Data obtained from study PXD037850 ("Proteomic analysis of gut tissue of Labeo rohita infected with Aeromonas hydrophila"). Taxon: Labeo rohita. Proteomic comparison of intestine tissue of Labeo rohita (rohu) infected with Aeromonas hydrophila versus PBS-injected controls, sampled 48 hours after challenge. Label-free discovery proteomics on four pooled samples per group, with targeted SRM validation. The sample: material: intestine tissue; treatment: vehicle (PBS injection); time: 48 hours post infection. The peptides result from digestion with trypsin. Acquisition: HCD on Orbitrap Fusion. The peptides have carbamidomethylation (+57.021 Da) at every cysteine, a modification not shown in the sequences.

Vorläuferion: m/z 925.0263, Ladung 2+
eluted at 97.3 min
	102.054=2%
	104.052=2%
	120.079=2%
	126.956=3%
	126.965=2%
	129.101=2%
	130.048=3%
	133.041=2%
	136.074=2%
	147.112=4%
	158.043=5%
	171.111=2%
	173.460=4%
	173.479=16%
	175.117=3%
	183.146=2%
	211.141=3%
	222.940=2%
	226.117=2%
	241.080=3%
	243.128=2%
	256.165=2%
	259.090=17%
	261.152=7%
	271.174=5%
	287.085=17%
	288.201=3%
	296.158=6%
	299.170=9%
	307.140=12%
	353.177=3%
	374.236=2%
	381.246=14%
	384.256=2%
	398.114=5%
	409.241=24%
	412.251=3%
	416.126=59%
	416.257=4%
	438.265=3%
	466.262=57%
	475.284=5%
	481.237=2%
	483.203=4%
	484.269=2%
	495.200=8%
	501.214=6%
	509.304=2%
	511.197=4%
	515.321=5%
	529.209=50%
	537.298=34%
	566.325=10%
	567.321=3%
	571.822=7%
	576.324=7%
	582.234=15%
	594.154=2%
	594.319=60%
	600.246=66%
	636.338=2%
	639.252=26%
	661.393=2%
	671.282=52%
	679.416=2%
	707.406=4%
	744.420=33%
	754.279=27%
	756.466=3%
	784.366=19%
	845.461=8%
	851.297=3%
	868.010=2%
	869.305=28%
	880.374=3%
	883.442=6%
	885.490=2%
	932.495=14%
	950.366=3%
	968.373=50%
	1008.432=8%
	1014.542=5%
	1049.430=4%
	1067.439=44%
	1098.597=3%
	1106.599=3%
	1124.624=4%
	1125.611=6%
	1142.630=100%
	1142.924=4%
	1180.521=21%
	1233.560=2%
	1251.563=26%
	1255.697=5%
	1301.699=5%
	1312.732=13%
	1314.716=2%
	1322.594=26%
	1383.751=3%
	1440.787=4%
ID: [-17.0265]-QALLGAGLPLSTPATTINK
Estimated probability: 0.99
Other possibilities: none
Molecular formula: C83H141N21O26
Monoisotopic mass: 1848.0357 Da
Precursor error: +1.3 ppm
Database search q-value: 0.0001
Stretches of unproven order: Q1-L3, P9-L10, P13-A14
Peak annotations:
y1: 147.112
y2: 261.152
y3: 374.236
y4: 475.284
y5: 576.324
y7: 744.420
y8: 845.461
y9: 932.495
y11: 1142.630
y11²⁺: 571.822
y13: 1312.732
y15: 1440.787
b3: 296.158
b4: 409.241
b5: 466.262
b6: 537.298
b7: 594.319
b8: 707.406
y1-H2O: 129.101
y11-H2O: 1124.624
y11-NH3: 1125.611
b14-H2O: 1255.697
a4: 381.246
a5: 438.265
a6: 509.304
a7: 566.325
internal LGAG: 299.170
internal PATTI: 484.269